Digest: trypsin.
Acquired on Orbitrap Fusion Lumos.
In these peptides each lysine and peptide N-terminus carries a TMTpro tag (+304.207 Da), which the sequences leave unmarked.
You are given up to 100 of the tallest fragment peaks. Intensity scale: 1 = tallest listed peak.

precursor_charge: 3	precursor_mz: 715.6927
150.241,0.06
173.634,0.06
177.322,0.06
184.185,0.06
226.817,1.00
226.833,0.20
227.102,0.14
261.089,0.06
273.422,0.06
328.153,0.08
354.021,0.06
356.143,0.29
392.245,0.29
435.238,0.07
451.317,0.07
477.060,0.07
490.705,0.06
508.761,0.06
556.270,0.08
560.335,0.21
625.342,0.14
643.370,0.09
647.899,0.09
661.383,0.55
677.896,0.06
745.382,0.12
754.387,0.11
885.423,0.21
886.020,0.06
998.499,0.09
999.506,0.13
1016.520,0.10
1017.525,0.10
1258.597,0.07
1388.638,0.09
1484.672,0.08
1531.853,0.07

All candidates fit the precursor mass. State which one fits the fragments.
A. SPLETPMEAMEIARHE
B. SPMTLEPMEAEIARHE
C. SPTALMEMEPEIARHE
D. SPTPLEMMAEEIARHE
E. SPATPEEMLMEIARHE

Answer: E
The matched b and y ions number 5 for A, 4 for B, 7 for C, 4 for D and 11 for E.

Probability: 99%
Annotation:
y5+: 625.342
y6+: 754.387
y7+: 885.423
y8+: 998.499
y10+: 1258.597
y12+: 1484.672
b1+: 392.245
b3+: 560.335
b4+: 661.383
b7+: 1016.520
b15++: 999.506
y9-H2O++: 556.270
b4-H2O+: 643.370
PE internal: 227.102
EM internal: 261.089
PEE internal: 356.143
b7+ 13C: 1017.525